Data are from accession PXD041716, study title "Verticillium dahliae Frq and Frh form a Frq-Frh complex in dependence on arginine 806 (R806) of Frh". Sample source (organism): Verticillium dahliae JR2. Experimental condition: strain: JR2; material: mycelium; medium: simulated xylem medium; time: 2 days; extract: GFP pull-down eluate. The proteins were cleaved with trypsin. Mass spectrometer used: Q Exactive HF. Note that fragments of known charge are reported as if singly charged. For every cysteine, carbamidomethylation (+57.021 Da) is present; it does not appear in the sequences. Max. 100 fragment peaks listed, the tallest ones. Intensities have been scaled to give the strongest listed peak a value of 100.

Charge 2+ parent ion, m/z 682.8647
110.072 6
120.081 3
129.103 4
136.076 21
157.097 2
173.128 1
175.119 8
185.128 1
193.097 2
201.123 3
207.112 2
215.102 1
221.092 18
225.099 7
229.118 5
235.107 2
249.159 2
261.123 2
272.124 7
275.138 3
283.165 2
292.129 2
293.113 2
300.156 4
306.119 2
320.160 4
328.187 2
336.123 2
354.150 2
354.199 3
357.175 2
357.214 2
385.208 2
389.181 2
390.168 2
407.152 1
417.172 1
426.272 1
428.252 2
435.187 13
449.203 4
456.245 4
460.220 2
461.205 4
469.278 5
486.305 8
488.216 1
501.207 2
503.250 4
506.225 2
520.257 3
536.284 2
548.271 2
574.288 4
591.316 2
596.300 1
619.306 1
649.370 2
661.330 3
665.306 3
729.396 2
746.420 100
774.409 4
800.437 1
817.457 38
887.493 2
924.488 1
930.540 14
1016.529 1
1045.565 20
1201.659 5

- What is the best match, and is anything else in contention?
  YGVDLAPYPTIR [0.99]

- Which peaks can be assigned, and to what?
  175.119: y1+; 486.305: y4+; 649.370: y5+; 746.420: y6+; 817.457: y7+; 930.540: y8+; 1045.565: y9+; 1201.659: y11+; 221.092: b2+; 320.160: b3+; 435.187: b4+; 548.271: b5+; 619.306: b6+; 469.278: y4-NH3+; 729.396: y6-NH3+; 800.437: y7-NH3+; 417.172: b4-H2O+; 193.097: a2+; 591.316: a6+; 129.103: int(GV-CO); 157.097: int(GV); 185.128: int(LA); 201.123: int(DL-CO); 215.102: int(VD); 229.118: int(DL); 261.123: int(PY); 272.124: int(GVD); 300.156: int(DLA); 328.187: int(VDL); 385.208: int(GVDL); 136.076: imm(Y)

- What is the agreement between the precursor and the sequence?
  From the calculated m/z, 682.8641, an error of +0.9 ppm follows.

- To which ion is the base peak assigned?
  m/z 746.420 is due to y6+, that is, the last 6 residues (PYPTIR), charge 1+.

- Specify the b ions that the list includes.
  b2, b3, b4, b5 and b6.